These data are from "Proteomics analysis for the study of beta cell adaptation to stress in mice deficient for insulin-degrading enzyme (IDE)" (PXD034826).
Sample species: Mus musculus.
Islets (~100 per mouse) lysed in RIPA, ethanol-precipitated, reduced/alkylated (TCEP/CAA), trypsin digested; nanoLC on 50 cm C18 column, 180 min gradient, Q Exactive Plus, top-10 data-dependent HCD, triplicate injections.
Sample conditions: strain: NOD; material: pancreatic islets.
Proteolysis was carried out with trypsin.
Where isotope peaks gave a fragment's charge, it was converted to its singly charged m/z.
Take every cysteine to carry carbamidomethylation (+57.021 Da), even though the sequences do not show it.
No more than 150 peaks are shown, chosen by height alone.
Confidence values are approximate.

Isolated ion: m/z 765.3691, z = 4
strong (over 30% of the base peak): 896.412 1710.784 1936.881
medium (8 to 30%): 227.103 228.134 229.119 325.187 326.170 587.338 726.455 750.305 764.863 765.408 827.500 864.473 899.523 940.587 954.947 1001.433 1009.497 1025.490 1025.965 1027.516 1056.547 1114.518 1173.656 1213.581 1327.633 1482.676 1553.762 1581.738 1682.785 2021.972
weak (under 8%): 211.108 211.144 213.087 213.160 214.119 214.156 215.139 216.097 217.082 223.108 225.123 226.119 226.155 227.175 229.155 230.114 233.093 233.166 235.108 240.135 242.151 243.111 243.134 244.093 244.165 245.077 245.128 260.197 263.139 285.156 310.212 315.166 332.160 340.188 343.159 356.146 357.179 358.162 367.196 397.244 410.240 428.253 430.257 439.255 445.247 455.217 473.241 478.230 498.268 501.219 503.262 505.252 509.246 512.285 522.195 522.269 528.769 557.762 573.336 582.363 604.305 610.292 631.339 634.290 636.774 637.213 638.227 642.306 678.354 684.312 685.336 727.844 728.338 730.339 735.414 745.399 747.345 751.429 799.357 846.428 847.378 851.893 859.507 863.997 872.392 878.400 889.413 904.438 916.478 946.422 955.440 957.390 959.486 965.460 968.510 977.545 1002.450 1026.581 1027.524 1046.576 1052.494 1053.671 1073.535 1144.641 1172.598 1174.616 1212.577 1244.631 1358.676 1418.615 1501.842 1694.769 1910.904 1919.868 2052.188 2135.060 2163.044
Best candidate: no peptide assigned